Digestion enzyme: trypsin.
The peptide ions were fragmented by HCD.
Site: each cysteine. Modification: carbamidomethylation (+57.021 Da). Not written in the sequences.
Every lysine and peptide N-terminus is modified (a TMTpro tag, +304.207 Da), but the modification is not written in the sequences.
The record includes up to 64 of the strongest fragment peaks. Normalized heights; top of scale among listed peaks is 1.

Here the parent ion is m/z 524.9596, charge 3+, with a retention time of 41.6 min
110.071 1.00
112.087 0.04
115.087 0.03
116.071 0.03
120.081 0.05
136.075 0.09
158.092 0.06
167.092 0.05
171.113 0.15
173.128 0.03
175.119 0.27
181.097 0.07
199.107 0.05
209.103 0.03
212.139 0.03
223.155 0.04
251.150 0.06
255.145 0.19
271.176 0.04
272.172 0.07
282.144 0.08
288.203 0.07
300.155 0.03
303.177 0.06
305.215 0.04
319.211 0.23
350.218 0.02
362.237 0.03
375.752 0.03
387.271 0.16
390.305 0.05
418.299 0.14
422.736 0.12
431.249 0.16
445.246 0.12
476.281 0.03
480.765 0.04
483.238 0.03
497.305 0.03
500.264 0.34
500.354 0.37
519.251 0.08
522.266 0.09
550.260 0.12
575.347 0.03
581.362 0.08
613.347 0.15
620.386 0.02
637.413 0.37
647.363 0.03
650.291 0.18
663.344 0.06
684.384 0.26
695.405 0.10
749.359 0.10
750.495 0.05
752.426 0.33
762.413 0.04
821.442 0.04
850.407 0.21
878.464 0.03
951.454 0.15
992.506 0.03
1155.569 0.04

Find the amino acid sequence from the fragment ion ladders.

The 3+ precursor at m/z 524.9596 corresponds to a neutral mass of 1571.857 Da.

Stepping through the y ions from the C-terminus, beginning from water plus a proton (19.018):
y1 175.119: +156.101 = R
y2 272.172: +97.053 = P
y4 500.264: +228.092 = a gap consistent with D + L/I, or E + V, or M + P, or N + N
y5 613.347: +113.083 = L/I
y6 684.384: +71.037 = A
y7 821.442: +137.058 = H
y8 878.464: +57.022 = G
y9 992.506: +114.042 = N
y10 1155.569: +163.063 = Y
From the final y ion to the whole peptide (MH+): 417.30 = L/I with the terminal +304.21

b series, N-terminal residue first, counted from a proton (1.007):
b1 418.299: +417.292 = L/I with the terminal +304.21
b2 581.362: +163.063 = Y
b3 695.405: +114.043 = N
b4 752.426: +57.021 = G

Reading, N- to C-terminus: LYNGHAL[gap 228.092]PR (unresolved stretches are given as masses). I and L are not distinguished.

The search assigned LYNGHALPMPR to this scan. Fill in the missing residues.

Gap 228.092 -> PM (228.093)
Its calculated mass is 1571.857 Da, and the precursor gives 1571.857.

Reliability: confident, 99%
Peak annotations: imm H 110.071, y4+ 500.264, b4+ 752.426, y1+ 175.119, y6+ 684.384, y2-NH3+ 255.145, y5+ 613.347, b1+ 418.299, b5++ 445.246, b3+ 695.405, imm Y 136.075, b2+ 581.362, y2+ 272.172, y1-NH3+ 158.092, a1+ 390.305, b6++ 480.765, imm R-NH3 112.087, cleaved tag 305.215, y10+ 1155.569, y7+ 821.442, y8+ 878.464, y9+ 992.506, y4-NH3+ 483.238, HA internal 209.103